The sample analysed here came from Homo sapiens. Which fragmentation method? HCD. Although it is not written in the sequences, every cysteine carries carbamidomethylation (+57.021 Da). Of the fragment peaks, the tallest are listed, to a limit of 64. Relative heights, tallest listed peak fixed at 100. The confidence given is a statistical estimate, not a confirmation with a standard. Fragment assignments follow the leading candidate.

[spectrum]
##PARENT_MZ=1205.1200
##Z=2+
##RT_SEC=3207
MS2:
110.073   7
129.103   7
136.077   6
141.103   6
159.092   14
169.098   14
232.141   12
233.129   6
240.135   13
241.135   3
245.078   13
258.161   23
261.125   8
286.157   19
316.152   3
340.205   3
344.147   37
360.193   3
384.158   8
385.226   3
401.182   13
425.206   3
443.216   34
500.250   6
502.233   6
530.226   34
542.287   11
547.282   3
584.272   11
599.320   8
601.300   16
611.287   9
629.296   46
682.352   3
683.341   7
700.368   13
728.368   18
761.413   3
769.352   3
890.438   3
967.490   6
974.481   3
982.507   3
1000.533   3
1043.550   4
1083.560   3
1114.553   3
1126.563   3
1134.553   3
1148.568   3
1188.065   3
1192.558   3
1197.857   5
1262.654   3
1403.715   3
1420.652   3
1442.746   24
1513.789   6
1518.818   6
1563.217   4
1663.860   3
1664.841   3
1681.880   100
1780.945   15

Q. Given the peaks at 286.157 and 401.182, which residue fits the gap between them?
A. Observed 115.025, residue mass 115.027, matched to aspartate (D).

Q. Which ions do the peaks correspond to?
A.
  425.206 y3 +DKY
  982.507 y8
  1083.560 y9 +T
  1442.746 y12 +PYV
  1513.789 y13 +A
  1681.880 y15 +PA
  1780.945 y16 +V
  286.157 b2 +WV
  401.182 b3 +D
  530.226 b4 +E
  629.296 b5 +V
  728.368 b6 +V
  967.490 b9 +PAA
  1663.860 y15-H2O
  1664.841 y15-NH3
  611.287 b5-H2O
  258.161 a2
  502.233 a4
  601.300 a5
  700.368 a6
  141.103 internal PA-CO
  169.098 internal PA
  233.129 internal PY-CO
  240.135 internal PAA
  245.078 internal DE
  261.125 internal PY
  344.147 internal VDE
  360.193 internal PYV
  443.216 internal VDEV
  500.250 internal PAAPY
  599.320 internal PAAPYV
  136.077 immonium Y
  159.092 immonium W

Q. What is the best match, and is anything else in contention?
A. WVDEVVPAAPYVTTLETLDKY (confidence 0.99)

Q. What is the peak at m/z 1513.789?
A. At m/z 1513.789 the ion is y13, which denotes the last 13 residues (APYVTTLETLDKY), charge 1+.

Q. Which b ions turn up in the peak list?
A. b2, b3, b4, b5, b6 and b9.

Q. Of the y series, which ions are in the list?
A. y3, y8, y9, y12, y13, y15 and y16.